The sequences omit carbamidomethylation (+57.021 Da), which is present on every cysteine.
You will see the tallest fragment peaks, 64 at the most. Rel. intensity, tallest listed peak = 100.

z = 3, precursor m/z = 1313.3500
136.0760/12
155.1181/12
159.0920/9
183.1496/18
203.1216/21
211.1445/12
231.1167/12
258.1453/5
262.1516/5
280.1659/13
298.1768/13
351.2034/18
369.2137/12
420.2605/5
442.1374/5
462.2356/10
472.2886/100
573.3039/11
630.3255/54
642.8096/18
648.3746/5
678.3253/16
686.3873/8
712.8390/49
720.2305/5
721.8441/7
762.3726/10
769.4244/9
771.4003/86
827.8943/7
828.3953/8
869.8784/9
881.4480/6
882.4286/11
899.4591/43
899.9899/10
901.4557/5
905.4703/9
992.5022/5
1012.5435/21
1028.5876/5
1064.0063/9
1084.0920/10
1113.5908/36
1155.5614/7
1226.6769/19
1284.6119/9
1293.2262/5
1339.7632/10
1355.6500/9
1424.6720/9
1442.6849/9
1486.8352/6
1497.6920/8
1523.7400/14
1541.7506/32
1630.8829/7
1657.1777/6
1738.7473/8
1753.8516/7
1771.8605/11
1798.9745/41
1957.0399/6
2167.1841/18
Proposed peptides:
1) VMPPPKLDQESYEASVPISAPAGSFLLTIQPSDPISR	0.90
Modified residues: none | Molecular formula: C177H281N43O56S | Calculated mass: 3937.0183 Da | Mass error: +2.5 ppm | Matched intensity: 62% | Organism: Homo sapiens | Neutral mass: 3937.028 Da | Stretches of unproven order: V1-M2, P3-V16, P17-I18, S19-A20, P21-A22, G23-S24, P31-D33, P34-I35, S36-R37
Ions assigned:
136.0760/12 Imm-Y
155.1181/12 ?
159.0920/9 ?
183.1496/18 int. PI-CO
203.1216/21 a2
211.1445/12 int. PI
231.1167/12 b2
258.1453/5 int. ASV
262.1516/5 y2
280.1659/13 int. PIS-H2O
298.1768/13 int. PIS
351.2034/18 ?
369.2137/12 int. PISA
420.2605/5 int. PPPK
442.1374/5 ?
462.2356/10 ?
472.2886/100 y4
573.3039/11 int. PAGSFL
630.3255/54 ?
642.8096/18 ?
648.3746/5 int. PPPKLD
678.3253/16 ?
686.3873/8 ?
712.8390/49 ?
720.2305/5 ?
721.8441/7 ?
762.3726/10 ?
769.4244/9 ?
771.4003/86 y7
827.8943/7 b15-H2O(2+)
828.3953/8 b15-H2O(2+) 13C
869.8784/9 ?
881.4480/6 y8-H2O
882.4286/11 y8-NH3
899.4591/43 y8
899.9899/10 y17(2+)
901.4557/5 ?
905.4703/9 ?
992.5022/5 ?
1012.5435/21 y9
1028.5876/5 ?
1064.0063/9 ?
1084.0920/10 y21(2+)
1113.5908/36 y10
1155.5614/7 ?
1226.6769/19 y11
1284.6119/9 ?
1293.2262/5 ?
1339.7632/10 y12
1355.6500/9 ?
1424.6720/9 ?
1442.6849/9 ?
1486.8352/6 y13
1497.6920/8 b13-NH3
1523.7400/14 ?
1541.7506/32 ?
1630.8829/7 y15
1657.1777/6 ?
1738.7473/8 ?
1753.8516/7 b16-H2O
1771.8605/11 b16
1798.9745/41 y17
1957.0399/6 y19
2167.1841/18 y21

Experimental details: Sample source (organism): Homo sapiens. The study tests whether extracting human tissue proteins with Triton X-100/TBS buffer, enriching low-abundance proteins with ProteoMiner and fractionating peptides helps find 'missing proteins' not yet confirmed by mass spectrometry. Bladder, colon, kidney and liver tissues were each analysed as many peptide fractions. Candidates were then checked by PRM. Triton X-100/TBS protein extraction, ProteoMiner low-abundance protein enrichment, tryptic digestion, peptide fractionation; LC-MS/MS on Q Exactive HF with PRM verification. Conditions of this sample: material: kidney tissue; method: LC-MS/MS, Q Exactive HF. The proteins were cleaved with trypsin. Spectra were acquired by HCD fragmentation.